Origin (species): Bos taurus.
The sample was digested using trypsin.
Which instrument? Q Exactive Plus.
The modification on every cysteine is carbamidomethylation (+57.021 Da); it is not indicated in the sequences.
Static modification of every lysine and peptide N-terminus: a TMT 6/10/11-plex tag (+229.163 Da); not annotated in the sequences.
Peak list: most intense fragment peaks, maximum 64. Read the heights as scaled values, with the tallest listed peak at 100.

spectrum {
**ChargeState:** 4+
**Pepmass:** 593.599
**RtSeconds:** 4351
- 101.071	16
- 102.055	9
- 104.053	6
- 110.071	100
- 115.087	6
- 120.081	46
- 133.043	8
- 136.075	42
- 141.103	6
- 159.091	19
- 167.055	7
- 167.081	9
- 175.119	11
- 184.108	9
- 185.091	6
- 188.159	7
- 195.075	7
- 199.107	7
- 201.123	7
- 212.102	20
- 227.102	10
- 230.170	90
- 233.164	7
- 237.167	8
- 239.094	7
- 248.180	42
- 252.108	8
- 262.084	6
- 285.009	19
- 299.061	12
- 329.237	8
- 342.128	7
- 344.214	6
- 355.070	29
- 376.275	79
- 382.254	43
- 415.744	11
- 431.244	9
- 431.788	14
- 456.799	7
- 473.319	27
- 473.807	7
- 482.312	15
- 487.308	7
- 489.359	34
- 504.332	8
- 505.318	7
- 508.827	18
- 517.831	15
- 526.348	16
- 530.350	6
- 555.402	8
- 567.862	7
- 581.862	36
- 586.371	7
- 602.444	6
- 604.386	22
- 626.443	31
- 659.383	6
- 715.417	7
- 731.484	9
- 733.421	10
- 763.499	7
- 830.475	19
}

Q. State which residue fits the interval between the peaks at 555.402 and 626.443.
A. The gap equals 71.041 and corresponds to alanine (A), which has a residue mass of 71.037.

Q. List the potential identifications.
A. VILAHVTAQPAPNPEDLK
Chance of being right: 99%

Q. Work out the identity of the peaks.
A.
imm Q: 101.071
imm E: 102.055
imm H: 110.071
internal-PN-CO: 184.108
internal-PE-CO: 199.107
internal-VT: 201.123
internal-PN: 212.102
internal-PE: 227.102
cleaved tag: 230.170
b1: 329.237
internal-PED: 342.128
y1: 376.275
b5^2: 382.254
y5^2: 415.744
b6^2: 431.788
b7^2: 482.312
y2: 489.359
b8-H2O^2: 508.827
b8^2: 517.831
b3: 555.402
b9^2: 581.862
y3-H2O: 586.371
y3: 604.386
b4: 626.443
y4-H2O: 715.417
y4: 733.421
b5: 763.499
y5: 830.475

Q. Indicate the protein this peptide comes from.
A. Alpha-2-macroglobulin (A2M, Q7SIH1), residues 1249 to 1266.

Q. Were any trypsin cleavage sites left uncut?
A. Missed cleavages: none.